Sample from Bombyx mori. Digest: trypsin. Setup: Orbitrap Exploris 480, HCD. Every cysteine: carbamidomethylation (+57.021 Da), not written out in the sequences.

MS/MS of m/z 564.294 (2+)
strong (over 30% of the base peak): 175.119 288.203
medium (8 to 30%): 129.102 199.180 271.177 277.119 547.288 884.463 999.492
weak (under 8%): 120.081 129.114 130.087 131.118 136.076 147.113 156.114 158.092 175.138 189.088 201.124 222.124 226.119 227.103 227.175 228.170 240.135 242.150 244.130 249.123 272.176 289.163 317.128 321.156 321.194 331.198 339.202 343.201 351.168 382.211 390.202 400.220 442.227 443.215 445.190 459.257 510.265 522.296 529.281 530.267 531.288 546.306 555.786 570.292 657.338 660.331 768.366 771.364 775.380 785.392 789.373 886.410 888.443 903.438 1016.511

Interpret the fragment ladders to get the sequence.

The precursor's neutral mass is 1126.573 Da, given m/z 564.294 and charge 2+.

Here is the y series, read from the C-terminus and starting from water plus a proton (19.018):
y1 175.119: +156.101 = R
y? 510.265: +335.146 = a gap, not read here
y? 657.338: +147.073 = F
y? 785.392: +128.054 = Q
y? 884.463: +99.071 = V
y? 999.492: +115.029 = D
What remains between the final y ion and the whole peptide (MH+)? 128.09 = K

b series, N-terminal residue first, counted from a proton (1.007):
b2 244.130: +243.123 = maybe D + K, or R + S; order not shown
b3 343.201: +99.071 = V

Reading, N- to C-terminus: KDVQF<gap 335.146>R (unresolved stretches are given as masses).

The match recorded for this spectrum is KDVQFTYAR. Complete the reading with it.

335.146 = TYA (calculated 335.148)
Its calculated mass is 1126.577 Da, and the precursor gives 1126.573.

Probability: 99%
Peak labels:
- F immonium, 120.081
- R immonium, 129.114
- Y immonium, 136.076
- y1-NH3, 158.092
- y1, 175.119
- b2-H2O, 226.119
- b2-NH3, 227.103
- b2, 244.130
- b3, 343.201
- y4, 510.265
- parent-NH3++, 555.786
- y5, 657.338
- y6-NH3, 768.366
- y6, 785.392
- y7, 884.463
- y8, 999.492